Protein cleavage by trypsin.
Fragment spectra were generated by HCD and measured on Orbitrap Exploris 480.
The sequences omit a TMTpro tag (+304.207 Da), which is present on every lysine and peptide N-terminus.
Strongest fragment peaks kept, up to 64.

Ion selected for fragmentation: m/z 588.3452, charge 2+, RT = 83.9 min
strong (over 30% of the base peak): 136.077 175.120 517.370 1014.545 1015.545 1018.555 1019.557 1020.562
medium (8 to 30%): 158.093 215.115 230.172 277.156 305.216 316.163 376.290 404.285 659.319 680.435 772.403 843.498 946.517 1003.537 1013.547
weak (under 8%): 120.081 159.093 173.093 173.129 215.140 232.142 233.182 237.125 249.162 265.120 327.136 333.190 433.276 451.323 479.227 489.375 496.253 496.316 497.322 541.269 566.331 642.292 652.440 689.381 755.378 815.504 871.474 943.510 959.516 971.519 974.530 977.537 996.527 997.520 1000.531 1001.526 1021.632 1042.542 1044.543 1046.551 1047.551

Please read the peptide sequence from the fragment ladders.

The precursor ion (m/z 588.3452, charge 2+) has a neutral mass of 1174.676 Da.

y-ion series, C-terminus onward, starting at 19.018 (water plus a proton):
y1 175.120: +156.102 = R
y2 232.142: +57.022 = G
y3 333.190: +101.048 = T
y4 496.253: +163.063 = Y
y5 659.319: +163.066 = Y
y6 772.403: +113.084 = L/I
Final y -> MH+: 403.28 = V with the terminal +304.21

b fragments, read from the N-terminus, starting with one proton (1.007):
b1 404.285: +403.278 = V with the terminal +304.21
b2 517.370: +113.085 = L/I
b3 680.435: +163.065 = Y
b4 843.498: +163.063 = Y
Gap from the last b ion to MH+ - H2O: 314.17 = an open gap

VLYYTGR, calculated mass 1174.667 Da, is the peptide that was matched. Telling L from I takes more than these masses.

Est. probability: 99%
Annotated peaks: 136.077 -> imm Y; 175.120 -> y1; 517.370 -> b2; 680.435 -> b3; 404.285 -> b1; 772.403 -> y6; 158.093 -> y1-NH3; 316.163 -> y3-NH3; 215.115 -> y2-NH3; 659.319 -> y5; 376.290 -> a1; 305.216 -> cleaved tag; 843.498 -> b4; 496.253 -> y4; 232.142 -> y2; 479.227 -> y4-NH3; 333.190 -> y3; 652.440 -> a3; 755.378 -> y6-NH3; 642.292 -> y5-NH3; 489.375 -> a2; 541.269 -> internal LYYT; 815.504 -> a4